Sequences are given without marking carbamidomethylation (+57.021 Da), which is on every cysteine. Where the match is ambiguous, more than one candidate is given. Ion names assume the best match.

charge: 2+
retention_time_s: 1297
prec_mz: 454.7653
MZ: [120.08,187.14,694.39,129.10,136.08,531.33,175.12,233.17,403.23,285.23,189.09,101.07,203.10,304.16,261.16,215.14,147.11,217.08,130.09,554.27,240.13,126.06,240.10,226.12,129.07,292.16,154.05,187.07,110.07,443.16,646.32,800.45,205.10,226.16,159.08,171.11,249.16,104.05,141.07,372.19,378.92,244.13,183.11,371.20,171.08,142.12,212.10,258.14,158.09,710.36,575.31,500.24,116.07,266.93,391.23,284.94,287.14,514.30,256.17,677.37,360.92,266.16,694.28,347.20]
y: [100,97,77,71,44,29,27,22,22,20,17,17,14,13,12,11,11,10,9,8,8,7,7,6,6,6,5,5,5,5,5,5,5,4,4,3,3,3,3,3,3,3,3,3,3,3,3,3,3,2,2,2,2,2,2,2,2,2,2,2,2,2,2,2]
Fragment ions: 136.08 = immonium Y, 158.09 = y1-NH3, 175.12 = y1, 187.14 = a2, 215.14 = b2, 266.16 = y4++, 287.14 = y2-NH3, 292.16 = int(YK), 304.16 = y2, 391.23 = int(YKV), 403.23 = y3, 514.30 = y4-NH3, 531.33 = y4, 677.37 = y5-NH3, 694.39 = y5
Peptide call: TLYKVER (prob. 0.99)
Matched intensity: 43%; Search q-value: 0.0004

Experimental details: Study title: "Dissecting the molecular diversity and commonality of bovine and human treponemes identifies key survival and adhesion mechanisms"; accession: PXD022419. Conditions of this sample: material: cell pellet. Enzyme used for proteolysis: trypsin. Analysis was carried out on Q Exactive.